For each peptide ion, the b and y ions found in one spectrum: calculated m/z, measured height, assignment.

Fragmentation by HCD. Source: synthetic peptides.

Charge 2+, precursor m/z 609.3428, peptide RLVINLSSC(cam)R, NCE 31
175.1190 ... 0.841 "y1" / 270.1924 ... 0.060 "b2" / 335.1496 ... 0.065 "y2" / 355.2396 ... 0.037 "b6^2+" / 369.2609 ... 0.181 "b3" / 398.7556 ... 0.044 "b7^2+"
422.1816 ... 0.055 "y3" / 482.3449 ... 0.221 "b4" / 509.2137 ... 0.158 "y4" / 596.3879 ... 0.383 "b5" / 622.2977 ... 0.182 "y5" / 709.4719 ... 0.439 "b6"
736.3406 ... 0.341 "y6" / 796.5040 ... 0.416 "b7" / 849.4247 ... 0.449 "y7" / 883.5359 ... 0.388 "b8" / 948.4931 ... 0.560 "y8" / 1043.5667 ... 0.411 "b9"
1061.5771 ... 1.000 "y9"

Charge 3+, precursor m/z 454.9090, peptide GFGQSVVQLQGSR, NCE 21
205.0972 ... 0.327 "b2" / 224.1192 ... 0.097 "y4^2+" / 262.1186 ... 0.077 "b3" / 280.6612 ... 0.232 "y5^2+" / 319.1725 ... 0.710 "y3" / 344.6905 ... 0.169 "y6^2+"
390.1772 ... 0.122 "b4" / 394.2247 ... 0.265 "y7^2+" / 443.7589 ... 0.037 "y8^2+" / 447.2310 ... 1.000 "y4" / 477.2092 ... 0.049 "b5" / 487.2749 ... 0.048 "y9^2+"
560.3151 ... 0.728 "y5" / 576.2776 ... 0.292 "b6" / 579.8149 ... 0.091 "y11^2+" / 675.3461 ... 0.104 "b7" / 688.3737 ... 0.254 "y6" / 787.4421 ... 0.155 "y7"
803.4046 ... 0.273 "b8" / 886.5105 ... 0.034 "y8" / 916.4887 ... 0.051 "b9" / 973.5425 ... 0.069 "y9"

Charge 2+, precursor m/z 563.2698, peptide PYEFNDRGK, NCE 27
147.1128 ... 0.016 "y1" / 204.1343 ... 0.029 "y2" / 261.1234 ... 0.536 "b2" / 360.2354 ... 0.178 "y3" / 368.6905 ... 0.017 "y6^2+" / 390.1660 ... 0.322 "b3"
433.2118 ... 0.099 "y7^2+" / 461.7063 ... 0.017 "b7^2+" / 475.2623 ... 0.051 "y4" / 490.2170 ... 0.018 "b8^2+" / 514.7434 ... 0.419 "y8^2+" / 537.2344 ... 0.057 "b4"
589.3052 ... 0.218 "y5" / 651.2773 ... 0.013 "b5" / 736.3737 ... 0.531 "y6" / 766.3043 ... 0.077 "b6" / 865.4163 ... 1.000 "y7" / 922.4053 ... 0.022 "b7"
979.4268 ... 0.014 "b8" / 1028.4796 ... 0.471 "y8"

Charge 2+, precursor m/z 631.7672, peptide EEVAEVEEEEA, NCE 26
259.0925 ... 1.000 "b2" / 358.1609 ... 0.480 "b3" / 429.1980 ... 0.269 "b4" / 558.2406 ... 0.775 "b5" / 657.3090 ... 0.552 "b6" / 786.3516 ... 0.479 "b7"
915.3942 ... 0.565 "b8" / 1044.4368 ... 0.610 "b9"

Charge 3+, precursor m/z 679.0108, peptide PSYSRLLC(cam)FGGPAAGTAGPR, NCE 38
175.1190 ... 0.342 "y1" / 185.0921 ... 0.310 "b2" / 272.1717 ... 0.080 "y2" / 329.1932 ... 0.137 "y3" / 399.2169 ... 0.064 "y9^2+" / 400.2303 ... 0.085 "y4"
501.2780 ... 0.188 "y5" / 558.2994 ... 0.839 "y6" / 591.2885 ... 0.244 "b5" / 591.2922 ... 0.244 "b10^2+" / 629.3365 ... 1.000 "y7" / 700.3737 ... 0.781 "y8"
797.4265 ... 0.568 "y9" / 817.4567 ... 0.179 "b7" / 844.4385 ... 0.180 "y17^2+" / 854.4479 ... 0.361 "y10" / 911.4694 ... 0.689 "y11" / 925.9702 ... 0.280 "y18^2+"
969.4861 ... 0.729 "y19^2+" / 1058.5377 ... 0.230 "y12" / 1218.5684 ... 0.082 "y13" / 1238.5986 ... 0.336 "b11"

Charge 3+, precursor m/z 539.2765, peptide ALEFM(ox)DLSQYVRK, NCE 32
147.1128 ... 0.065 "y1" / 185.1284 ... 1.000 "b2" / 201.6448 ... 0.004 "y3^2+" / 283.1765 ... 0.025 "y4^2+" / 303.2139 ... 0.304 "y2" / 314.1711 ... 0.109 "b3"
347.2057 ... 0.023 "y5^2+" / 390.7218 ... 0.134 "y6^2+" / 402.2823 ... 0.197 "y3" / 447.2638 ... 0.182 "y7^2+" / 461.2395 ... 0.013 "b4" / 504.7773 ... 0.249 "y8^2+"
565.3456 ... 0.352 "y4" / 578.2950 ... 0.470 "y9^2+" / 608.2748 ... 0.008 "b5" / 651.8292 ... 0.730 "y10^2+" / 693.4042 ... 0.243 "y5" / 716.3505 ... 0.695 "y11^2+"
723.3018 ... 0.026 "b6" / 772.8925 ... 0.066 "y12^2+" / 780.4363 ... 0.641 "y6" / 893.5203 ... 0.187 "y7" / 1008.5472 ... 0.307 "y8" / 1155.5826 ... 0.062 "y9"
1302.6511 ... 0.006 "y10"

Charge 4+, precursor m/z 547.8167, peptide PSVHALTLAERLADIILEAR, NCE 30
244.6450 ... 0.112 "y4^2+" / 246.1561 ... 0.197 "y2" / 246.6319 ... 0.077 "b5^2+" / 301.1870 ... 0.065 "y5^2+" / 303.1739 ... 0.127 "b6^2+" / 375.1987 ... 0.284 "y3"
421.2194 ... 0.083 "b4" / 488.2827 ... 0.609 "y4" / 492.2565 ... 0.211 "b5" / 492.2719 ... 0.211 "b14^3+" / 601.3668 ... 0.164 "y5" / 685.3936 ... 0.424 "y12^2+"
714.4509 ... 0.071 "y6" / 737.9042 ... 1.000 "b14^2+" / 741.9355 ... 0.274 "y13^2+" / 792.4594 ... 0.437 "y14^2+" / 794.4463 ... 0.464 "b15^2+" / 850.9883 ... 0.095 "b16^2+"

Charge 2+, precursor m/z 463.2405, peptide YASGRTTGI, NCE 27
132.1019 ... 0.033 "y1" / 189.1234 ... 0.038 "y2" / 235.1077 ... 0.256 "b2" / 322.1397 ... 0.017 "b3" / 346.1903 ... 0.012 "y7^2+" / 381.7089 ... 0.019 "y8^2+"
397.6932 ... 0.009 "b8^2+" / 535.2623 ... 0.009 "b5" / 547.3198 ... 0.012 "y5" / 604.3413 ... 0.121 "y6" / 636.3100 ... 0.007 "b6" / 691.3734 ... 1.000 "y7"
737.3577 ... 0.025 "b7" / 762.4105 ... 0.421 "y8" / 794.3792 ... 0.040 "b8"

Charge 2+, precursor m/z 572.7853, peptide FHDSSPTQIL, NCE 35
132.1019 ... 0.191 "y1" / 245.1860 ... 0.378 "y2" / 285.1346 ... 0.456 "b2" / 336.1428 ... 0.115 "b6^2+" / 373.2445 ... 0.012 "y3" / 386.6667 ... 0.107 "b7^2+"
400.1616 ... 0.260 "b3" / 450.6960 ... 0.038 "b8^2+" / 487.1936 ... 0.164 "b4" / 571.3450 ... 0.020 "y5" / 574.2256 ... 1.000 "b5" / 671.2784 ... 0.047 "b6"
772.3260 ... 0.172 "b7" / 900.3846 ... 0.887 "b8" / 1013.4687 ... 0.063 "b9"

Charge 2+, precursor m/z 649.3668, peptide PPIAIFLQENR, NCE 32
175.1190 ... 0.656 "y1" / 195.1128 ... 0.232 "b2" / 289.1619 ... 0.264 "y2" / 308.1969 ... 0.358 "b3" / 379.2340 ... 0.625 "b4" / 418.2045 ... 0.094 "y3"
492.3181 ... 0.278 "b5" / 546.2631 ... 0.195 "y4" / 600.8404 ... 0.693 "y10^2+" / 639.3865 ... 0.096 "b6" / 659.3471 ... 0.440 "y5" / 806.4155 ... 1.000 "y6"
919.4996 ... 0.515 "y7" / 990.5367 ... 0.959 "y8" / 1103.6207 ... 0.401 "y9" / 1200.6736 ... 0.556 "y10"